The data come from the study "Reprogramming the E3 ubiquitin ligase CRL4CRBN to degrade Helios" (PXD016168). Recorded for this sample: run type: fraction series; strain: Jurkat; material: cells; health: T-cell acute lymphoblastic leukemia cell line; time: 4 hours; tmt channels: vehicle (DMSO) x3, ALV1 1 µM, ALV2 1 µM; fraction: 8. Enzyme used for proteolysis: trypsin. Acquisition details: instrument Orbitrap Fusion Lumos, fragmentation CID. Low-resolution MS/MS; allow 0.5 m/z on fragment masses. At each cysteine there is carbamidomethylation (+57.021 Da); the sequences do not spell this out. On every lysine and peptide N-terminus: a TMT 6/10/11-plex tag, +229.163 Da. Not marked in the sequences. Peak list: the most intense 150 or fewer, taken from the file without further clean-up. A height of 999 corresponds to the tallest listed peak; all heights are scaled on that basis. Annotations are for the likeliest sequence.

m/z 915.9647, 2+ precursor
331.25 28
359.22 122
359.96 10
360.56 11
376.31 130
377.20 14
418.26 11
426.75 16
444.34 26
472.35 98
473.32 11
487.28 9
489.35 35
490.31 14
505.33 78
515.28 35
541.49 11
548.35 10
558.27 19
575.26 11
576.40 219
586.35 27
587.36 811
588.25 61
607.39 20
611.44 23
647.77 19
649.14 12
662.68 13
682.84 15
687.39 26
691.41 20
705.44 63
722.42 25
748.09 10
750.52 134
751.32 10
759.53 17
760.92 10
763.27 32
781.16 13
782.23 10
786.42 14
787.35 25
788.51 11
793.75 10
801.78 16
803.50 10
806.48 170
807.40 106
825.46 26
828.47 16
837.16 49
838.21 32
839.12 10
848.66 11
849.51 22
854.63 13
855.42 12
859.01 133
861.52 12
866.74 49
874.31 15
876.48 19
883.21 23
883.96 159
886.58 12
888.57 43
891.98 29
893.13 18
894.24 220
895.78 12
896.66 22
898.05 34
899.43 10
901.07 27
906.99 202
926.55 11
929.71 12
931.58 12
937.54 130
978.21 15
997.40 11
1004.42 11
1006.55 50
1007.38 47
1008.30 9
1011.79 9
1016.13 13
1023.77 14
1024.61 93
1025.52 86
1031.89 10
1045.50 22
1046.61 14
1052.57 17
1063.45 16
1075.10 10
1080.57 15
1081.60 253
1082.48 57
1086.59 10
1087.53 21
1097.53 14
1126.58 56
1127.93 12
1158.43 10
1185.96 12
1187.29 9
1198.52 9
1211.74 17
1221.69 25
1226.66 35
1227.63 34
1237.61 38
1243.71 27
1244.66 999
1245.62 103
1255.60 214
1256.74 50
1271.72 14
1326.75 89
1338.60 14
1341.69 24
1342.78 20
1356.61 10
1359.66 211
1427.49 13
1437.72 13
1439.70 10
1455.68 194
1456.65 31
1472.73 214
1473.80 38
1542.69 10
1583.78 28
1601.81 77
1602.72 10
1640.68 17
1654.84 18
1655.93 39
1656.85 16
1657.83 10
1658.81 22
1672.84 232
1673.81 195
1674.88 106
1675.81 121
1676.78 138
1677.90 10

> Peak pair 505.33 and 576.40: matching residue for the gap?
It works out to 71.07, which fits alanine (A) (residue mass 71.04).

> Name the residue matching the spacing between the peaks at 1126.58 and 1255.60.
Subtraction gives 129.02, which matches the residue mass of glutamate (E) (129.04).

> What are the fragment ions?
376.31 y1, 505.33 y2, 576.40 y3, 705.44 y4, 806.48 y5, 937.54 y6, 1024.61 y7, 1081.60 y8, 1244.66 y9, 1359.66 y10, 1472.73 y11, 359.22 b1, 472.35 b2, 587.36 b3, 750.52 b4, 807.40 b5, 1025.52 b7, 1126.58 b8, 1255.60 b9, 1326.75 b10, 1455.68 b11, 687.39 y4-H2O, 1006.55 y7-H2O, 1226.66 y9-H2O, 1341.69 y10-H2O, 1237.61 b9-H2O, 331.25 a1, 444.34 a2, 722.42 a4, 906.99 prec-H2O(2+), 377.20 y1 13C, 473.32 b2 13C, 588.25 b3 13C, 1082.48 y8 13C, 1245.62 y9 13C, 1256.74 b9 13C, 1342.78 y10-H2O 13C, 1456.65 b11 13C, 1473.80 y11 13C

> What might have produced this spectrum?
#1 ELDYGSMTEAEK: secure, 99%

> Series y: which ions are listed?
y1, y2, y3, y4, y5, y6, y7, y8, y9, y10 and y11.

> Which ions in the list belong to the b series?
b1, b2, b3, b4, b5, b7, b8, b9, b10 and b11.

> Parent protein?
Serine/threonine-protein kinase Nek2 (NEK2, P51955), residues 38 to 49.